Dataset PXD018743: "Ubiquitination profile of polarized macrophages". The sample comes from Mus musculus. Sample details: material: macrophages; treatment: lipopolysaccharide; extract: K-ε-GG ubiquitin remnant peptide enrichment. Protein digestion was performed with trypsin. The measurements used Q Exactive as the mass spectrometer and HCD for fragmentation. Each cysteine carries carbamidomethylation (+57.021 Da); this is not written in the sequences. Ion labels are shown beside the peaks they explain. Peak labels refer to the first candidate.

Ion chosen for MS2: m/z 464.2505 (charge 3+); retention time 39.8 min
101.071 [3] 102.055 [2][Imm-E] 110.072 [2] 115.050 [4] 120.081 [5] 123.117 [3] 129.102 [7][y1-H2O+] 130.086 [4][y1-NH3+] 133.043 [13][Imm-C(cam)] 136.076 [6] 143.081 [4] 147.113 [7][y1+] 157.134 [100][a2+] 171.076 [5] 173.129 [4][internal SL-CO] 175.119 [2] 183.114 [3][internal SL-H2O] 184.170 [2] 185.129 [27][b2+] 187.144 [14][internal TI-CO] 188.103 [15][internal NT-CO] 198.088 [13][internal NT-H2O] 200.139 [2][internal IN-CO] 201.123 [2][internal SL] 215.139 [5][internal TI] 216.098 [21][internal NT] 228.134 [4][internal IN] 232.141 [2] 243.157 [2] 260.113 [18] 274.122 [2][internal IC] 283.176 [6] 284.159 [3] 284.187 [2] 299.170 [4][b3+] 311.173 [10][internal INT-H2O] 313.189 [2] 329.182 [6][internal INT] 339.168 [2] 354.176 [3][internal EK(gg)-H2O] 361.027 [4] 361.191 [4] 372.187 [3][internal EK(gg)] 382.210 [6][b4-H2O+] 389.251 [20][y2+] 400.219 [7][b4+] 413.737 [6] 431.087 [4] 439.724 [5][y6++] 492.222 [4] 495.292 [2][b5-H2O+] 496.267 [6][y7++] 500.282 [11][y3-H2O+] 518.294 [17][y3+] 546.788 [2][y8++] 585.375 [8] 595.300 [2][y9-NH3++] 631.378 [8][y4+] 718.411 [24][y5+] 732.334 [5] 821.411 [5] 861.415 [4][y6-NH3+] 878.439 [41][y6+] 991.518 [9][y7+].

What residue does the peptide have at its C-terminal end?
Lysine, i.e. K.

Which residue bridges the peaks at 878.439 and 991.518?
That is a gap of 113.079, so it matches leucine or isoleucine (L/I) (residue mass 113.084).

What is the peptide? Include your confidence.
AINTICSLEK(gg)K [almost certain, 99%]

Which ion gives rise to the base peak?
m/z 157.134 = a2+; the first 2 residues (AI), charge 1+, minus CO.

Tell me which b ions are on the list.
b2, b3 and b4.

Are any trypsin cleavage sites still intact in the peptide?
Zero.

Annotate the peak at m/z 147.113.
For m/z 147.113, the assignment is y1+: the last residue (K), charge 1+.